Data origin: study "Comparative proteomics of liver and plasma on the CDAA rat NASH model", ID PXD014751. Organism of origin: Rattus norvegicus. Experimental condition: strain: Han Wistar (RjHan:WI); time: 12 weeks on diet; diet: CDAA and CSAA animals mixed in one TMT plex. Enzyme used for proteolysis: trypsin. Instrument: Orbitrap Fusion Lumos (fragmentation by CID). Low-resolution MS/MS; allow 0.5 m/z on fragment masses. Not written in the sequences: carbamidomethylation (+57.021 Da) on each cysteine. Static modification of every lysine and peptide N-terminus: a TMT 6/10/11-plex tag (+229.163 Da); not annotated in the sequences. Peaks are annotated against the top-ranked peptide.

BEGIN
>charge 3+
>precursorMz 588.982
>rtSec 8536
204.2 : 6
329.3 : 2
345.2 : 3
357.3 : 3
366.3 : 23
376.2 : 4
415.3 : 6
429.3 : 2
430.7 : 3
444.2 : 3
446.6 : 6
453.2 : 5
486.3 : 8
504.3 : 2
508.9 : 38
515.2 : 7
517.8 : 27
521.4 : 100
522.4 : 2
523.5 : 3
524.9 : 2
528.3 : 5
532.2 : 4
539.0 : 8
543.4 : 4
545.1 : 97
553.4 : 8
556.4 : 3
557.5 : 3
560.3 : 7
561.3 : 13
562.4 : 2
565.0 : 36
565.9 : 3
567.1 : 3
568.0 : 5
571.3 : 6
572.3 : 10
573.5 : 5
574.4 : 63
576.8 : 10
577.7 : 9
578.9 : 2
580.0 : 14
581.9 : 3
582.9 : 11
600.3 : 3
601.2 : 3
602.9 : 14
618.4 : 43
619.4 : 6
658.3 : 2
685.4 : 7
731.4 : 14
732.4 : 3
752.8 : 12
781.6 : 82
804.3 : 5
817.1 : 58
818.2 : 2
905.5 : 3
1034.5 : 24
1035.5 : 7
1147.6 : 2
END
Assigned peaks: y2 +AN at 204.2, y3 +K at 561.3, y4 +G at 618.4, y5 +L at 731.4, y5++ at 366.3, y6++ +E at 430.7, b2 +WV at 515.2, b4 +CE at 804.3, b5 +T at 905.5, b5++ at 453.2, b6 +E at 1034.5, b6++ at 517.8, b7 +L at 1147.6, b7++ at 574.4, b8++ +G at 602.9, b9++ +K at 781.6, b10++ +A at 817.1, y3-H2O at 543.4, y4-H2O at 600.3, b5-H2O++ at 444.2, b6-H2O++ at 508.9, precursor-H2O+++ at 582.9, y3 isotope at 562.4, y4 isotope at 619.4, y5 isotope at 732.4, b6 isotope at 1035.5
Best hit: WVCETELGKAN
How sure: 99%
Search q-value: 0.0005